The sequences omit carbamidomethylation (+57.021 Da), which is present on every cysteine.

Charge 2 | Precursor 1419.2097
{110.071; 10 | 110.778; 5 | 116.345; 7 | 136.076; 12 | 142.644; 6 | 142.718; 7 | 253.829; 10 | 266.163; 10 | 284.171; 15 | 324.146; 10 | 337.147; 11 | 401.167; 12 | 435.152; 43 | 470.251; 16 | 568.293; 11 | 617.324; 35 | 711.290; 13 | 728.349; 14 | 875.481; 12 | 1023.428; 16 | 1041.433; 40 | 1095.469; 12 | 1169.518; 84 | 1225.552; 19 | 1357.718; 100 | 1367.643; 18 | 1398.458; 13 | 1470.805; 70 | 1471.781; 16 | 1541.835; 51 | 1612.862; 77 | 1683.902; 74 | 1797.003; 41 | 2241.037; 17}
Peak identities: 284.171 y2, 470.251 y3, 617.324 y4, 1357.718 y11, 1470.805 y12, 1541.835 y13, 1612.862 y14, 1683.902 y15, 1797.003 y16, 435.152 b4, 711.290 b6, 1041.433 b9, 1225.552 b11, 1367.643 b13, 266.163 y2-H2O, 728.349 y5-NH3, 1023.428 b9-H2O, 324.146 internal-WH, 401.167 internal-GDDL, 110.071 immonium H, 136.076 immonium Y
Interpretation: FGDDLYSGWLAAALGTNLQVQFWHK (prob. 0.90)
Modifications: none
Molecular formula: C134H189N33O36
Theoretical neutral mass: 2836.3973 Da
Precursor error: +2.7 ppm
Intensity explained: 77%
Protein's organism: Homo sapiens
Observed mass: 2836.405 Da
Order not fixed by the main ion series: F1-D4, L5-Y6, S7-W9, G15-Q21, H24-K25

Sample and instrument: Species sampled: Homo sapiens. Peptides were generated by digestion with trypsin. MS/MS fragmentation: HCD.